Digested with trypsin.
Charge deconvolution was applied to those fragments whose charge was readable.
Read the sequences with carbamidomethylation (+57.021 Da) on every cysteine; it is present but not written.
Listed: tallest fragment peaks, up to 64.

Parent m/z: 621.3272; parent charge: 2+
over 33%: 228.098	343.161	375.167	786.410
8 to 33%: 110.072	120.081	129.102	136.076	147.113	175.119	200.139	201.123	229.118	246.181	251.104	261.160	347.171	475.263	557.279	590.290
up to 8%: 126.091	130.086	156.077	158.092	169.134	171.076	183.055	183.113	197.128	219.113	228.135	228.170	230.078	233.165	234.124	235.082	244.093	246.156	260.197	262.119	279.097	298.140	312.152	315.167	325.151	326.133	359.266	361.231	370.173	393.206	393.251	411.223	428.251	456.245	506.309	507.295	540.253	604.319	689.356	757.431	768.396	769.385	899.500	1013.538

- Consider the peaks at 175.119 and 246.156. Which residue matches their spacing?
  Gap of 71.037 observed, consistent with residue mass 71.037 for alanine (A).

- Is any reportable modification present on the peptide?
  No, nothing to report.

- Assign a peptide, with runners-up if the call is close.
  LDNLPVDTQAR
Reliability: 99%

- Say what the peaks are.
    158.092 y1-NH3
  175.119 y1
  201.123 a2
  229.118 b2
  246.156 y2
  315.167 a3
  325.151 b3-H2O
  326.133 b3-NH3
  343.161 b3
  428.251 a4
  456.245 b4
  475.263 y4
  590.290 y5
  689.356 y6
  768.396 y7-H2O
  769.385 y7-NH3
  786.410 y7
  899.500 y8
  1013.538 y9

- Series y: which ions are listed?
  y1, y2, y4, y5, y6, y7, y8 and y9.

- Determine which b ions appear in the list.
  b2, b3 and b4.